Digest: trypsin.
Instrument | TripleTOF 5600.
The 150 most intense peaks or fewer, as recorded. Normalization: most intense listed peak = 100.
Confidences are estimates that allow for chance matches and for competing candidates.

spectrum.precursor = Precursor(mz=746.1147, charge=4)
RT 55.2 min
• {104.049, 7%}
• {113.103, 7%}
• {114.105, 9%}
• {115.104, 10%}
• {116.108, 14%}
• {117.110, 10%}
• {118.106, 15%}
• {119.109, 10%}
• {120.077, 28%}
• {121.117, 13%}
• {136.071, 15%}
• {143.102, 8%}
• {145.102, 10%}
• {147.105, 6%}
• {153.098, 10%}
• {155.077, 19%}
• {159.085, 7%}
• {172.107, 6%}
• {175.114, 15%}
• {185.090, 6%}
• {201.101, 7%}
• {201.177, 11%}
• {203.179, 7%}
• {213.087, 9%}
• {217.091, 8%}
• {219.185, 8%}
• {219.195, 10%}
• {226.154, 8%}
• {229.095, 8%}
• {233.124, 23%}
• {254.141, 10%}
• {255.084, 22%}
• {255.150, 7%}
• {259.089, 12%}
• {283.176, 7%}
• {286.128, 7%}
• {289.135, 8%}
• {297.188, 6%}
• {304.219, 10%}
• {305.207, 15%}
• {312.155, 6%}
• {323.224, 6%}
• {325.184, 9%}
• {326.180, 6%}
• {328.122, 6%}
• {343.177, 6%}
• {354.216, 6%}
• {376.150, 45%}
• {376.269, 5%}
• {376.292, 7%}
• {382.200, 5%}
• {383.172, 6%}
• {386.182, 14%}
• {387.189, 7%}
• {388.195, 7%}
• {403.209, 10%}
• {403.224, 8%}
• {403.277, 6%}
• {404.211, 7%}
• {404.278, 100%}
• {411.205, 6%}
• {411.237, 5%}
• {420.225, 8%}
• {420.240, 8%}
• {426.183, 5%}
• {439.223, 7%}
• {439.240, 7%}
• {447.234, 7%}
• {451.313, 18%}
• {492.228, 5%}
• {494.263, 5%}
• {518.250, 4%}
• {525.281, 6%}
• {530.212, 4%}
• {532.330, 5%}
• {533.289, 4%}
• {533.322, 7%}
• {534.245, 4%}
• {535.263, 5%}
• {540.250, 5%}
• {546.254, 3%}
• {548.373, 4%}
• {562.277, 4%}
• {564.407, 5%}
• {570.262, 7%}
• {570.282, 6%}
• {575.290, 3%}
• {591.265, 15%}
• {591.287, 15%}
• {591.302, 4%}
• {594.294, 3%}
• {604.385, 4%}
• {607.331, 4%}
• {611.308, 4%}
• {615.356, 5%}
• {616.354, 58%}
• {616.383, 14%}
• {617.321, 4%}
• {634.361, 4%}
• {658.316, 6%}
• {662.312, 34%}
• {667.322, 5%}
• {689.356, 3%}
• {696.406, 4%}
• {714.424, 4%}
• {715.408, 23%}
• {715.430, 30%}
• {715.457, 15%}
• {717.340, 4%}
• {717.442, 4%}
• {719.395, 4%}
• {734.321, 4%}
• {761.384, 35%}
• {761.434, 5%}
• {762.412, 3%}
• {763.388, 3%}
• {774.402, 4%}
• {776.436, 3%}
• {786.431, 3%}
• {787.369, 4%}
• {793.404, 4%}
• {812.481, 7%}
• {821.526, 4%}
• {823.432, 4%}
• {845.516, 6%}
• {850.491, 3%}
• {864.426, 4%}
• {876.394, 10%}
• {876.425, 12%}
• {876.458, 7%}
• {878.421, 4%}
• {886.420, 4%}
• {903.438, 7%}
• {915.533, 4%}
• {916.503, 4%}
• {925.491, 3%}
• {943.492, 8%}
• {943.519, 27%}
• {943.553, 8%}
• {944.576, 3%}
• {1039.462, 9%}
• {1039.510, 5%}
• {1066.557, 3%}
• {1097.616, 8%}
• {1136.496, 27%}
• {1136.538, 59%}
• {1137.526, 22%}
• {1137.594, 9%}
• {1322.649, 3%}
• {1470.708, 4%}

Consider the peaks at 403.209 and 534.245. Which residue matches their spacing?
Between the peaks lies a gap of 131.036, matching methionine (M), for which the residue mass is 131.040.

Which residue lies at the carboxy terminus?
That is arginine (R).

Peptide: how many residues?
The peptide has 26 residues.

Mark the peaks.
y3 +PMR	403.209
y4 +M	534.245
y5 +G	591.265
y6 +A	662.312
y7 +V	761.384
y8 +D	876.394
y9 +Y	1039.462
y10 +P	1136.538
b1 +[iTRAQ8plex]-V	404.278
b3 +PD	616.354
b4 +V	715.430
b5 +P	812.481
b6 +M	943.519
b8 +PG	1097.616
y2-NH3	289.135
y3-NH3	386.182
b6-H2O	925.491
a1	376.292
int PDV	312.155
int PGVA	325.184
int PYD	376.150
int PMPG	383.172
int PDVPM	540.250
int PYDVA	546.254
reporter	113.103
reporter	114.105
reporter	115.104
reporter	116.108
reporter	117.110
reporter	118.106
reporter	119.109
reporter	121.117
y3-NH3 M+1	387.189

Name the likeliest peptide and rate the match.
[iTRAQ8plex]-VPDVPMPGVAGGMFSVPYDVAGMPMR
Posterior probability: 99%

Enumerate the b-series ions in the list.
b1, b3, b4, b5, b6 and b8.